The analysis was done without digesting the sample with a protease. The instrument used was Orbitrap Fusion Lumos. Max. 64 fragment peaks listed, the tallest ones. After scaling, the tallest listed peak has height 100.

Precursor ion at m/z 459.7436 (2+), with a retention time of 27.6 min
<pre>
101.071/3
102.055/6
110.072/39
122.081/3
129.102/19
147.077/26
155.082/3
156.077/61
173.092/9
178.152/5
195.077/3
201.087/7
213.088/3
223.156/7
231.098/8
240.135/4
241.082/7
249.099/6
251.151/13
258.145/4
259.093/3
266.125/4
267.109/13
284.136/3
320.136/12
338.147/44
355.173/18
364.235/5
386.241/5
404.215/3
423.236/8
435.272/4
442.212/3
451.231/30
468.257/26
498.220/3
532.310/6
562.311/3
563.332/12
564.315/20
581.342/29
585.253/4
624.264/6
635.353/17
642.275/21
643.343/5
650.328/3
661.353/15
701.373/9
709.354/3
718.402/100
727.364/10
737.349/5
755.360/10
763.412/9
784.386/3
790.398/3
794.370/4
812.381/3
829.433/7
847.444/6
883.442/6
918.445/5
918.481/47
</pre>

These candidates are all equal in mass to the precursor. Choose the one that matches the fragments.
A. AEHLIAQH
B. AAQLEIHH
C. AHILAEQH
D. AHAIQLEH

Best fit: A
Series b and y, matched ions: 13 for A, 3 for B, 6 for C and 3 for D.

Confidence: 0.99
Explained peaks: [(718.402, "y6"), (156.077, "y1"), (918.481, "parent"), (338.147, "b3"), (110.072, "imm(H)"), (451.231, "b4"), (581.342, "y5"), (468.257, "y4"), (564.315, "b5"), (355.173, "y3"), (635.353, "b6"), (251.151, "internal-HL"), (267.109, "y2-NH3"), (320.136, "b3-H2O"), (763.412, "b7"), (173.092, "a2"), (701.373, "y6-NH3"), (423.236, "a4"), (829.433, "y7-H2O"), (201.087, "b2"), (223.156, "internal-HL-CO"), (847.444, "y7"), (102.055, "imm(E)"), (364.235, "internal-HLI"), (435.272, "internal-HLIA"), (266.125, "y2-H2O"), (284.136, "y2"), (101.071, "imm(Q)")]
Likely interfering peptide: EEEKSGLGA (2+), giving y2 147.077, b2 259.093, y5 404.215, y6 532.310, y7 661.353, y8 790.398